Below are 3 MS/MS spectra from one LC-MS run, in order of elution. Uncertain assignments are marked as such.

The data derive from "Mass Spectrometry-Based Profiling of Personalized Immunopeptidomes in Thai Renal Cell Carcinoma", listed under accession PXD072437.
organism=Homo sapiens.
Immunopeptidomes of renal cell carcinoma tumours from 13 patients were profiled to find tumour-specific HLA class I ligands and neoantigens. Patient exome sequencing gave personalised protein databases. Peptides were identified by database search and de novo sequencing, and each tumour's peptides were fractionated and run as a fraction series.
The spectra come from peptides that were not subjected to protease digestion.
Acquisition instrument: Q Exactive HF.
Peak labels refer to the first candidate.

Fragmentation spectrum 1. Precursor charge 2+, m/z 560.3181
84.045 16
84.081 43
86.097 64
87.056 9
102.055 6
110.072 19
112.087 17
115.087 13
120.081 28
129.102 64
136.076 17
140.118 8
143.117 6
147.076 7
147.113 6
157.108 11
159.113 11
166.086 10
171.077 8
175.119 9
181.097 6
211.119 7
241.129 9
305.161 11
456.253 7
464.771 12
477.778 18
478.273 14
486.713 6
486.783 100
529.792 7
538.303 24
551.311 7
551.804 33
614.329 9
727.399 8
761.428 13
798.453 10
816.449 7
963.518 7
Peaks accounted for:
166.086 y1 +F
761.428 y7
963.518 y9 +TT
456.253 b4
614.329 b6 +GT
727.399 b7 +L
798.453 b8 +A
477.778 b9++ +R
305.161 y2-NH3
241.129 b2-NH3
551.311 p-H2O++
551.804 p-NH3++
86.097 imm L/I
112.087 imm R-NH3
120.081 imm F
Match: RTTPGTLARF (confidence 95%)
Monoisotopic mass: 1118.6196 Da
Intensity explained: 37%
Protein match: Cleavage and polyadenylation specificity factor subunit 2 (CPSF2, Q9P2I0)
Neutral mass: 1118.622 Da

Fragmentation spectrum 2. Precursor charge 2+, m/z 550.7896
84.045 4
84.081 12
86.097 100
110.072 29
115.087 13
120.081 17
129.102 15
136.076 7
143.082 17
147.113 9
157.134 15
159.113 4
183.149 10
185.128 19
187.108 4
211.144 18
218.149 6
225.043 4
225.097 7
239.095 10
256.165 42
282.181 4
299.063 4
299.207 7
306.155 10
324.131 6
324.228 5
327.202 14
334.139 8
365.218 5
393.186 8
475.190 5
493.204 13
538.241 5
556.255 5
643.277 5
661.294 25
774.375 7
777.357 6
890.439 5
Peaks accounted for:
493.204 y4
661.294 y6 +PA
774.375 y7 +L
143.082 b2 +AA
256.165 b3 +L
327.202 b4 +A
475.190 y4-H2O
643.277 y6-H2O
115.087 a2
299.207 a4
157.134 internal AL-CO
183.149 internal LP-CO
185.128 internal AL
211.144 internal LP
225.097 internal HS
282.181 internal ALP
306.155 internal PAH
393.186 internal PAHS
556.255 internal PAHSY
86.097 imm L/I
110.072 imm H
136.076 imm Y
Match: AALALPAHSYS (confidence 80%)
Neutral mass: 1099.565 Da

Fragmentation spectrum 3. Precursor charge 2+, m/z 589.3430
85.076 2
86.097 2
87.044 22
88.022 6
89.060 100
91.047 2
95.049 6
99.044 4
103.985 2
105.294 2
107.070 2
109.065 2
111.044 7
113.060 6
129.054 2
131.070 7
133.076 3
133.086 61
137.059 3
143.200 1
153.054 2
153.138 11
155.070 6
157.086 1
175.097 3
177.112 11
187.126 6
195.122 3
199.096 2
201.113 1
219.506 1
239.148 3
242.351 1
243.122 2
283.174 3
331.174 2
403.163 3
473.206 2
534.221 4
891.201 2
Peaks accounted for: no ion series assigned
Match: not identified
Neutral mass: 1176.671 Da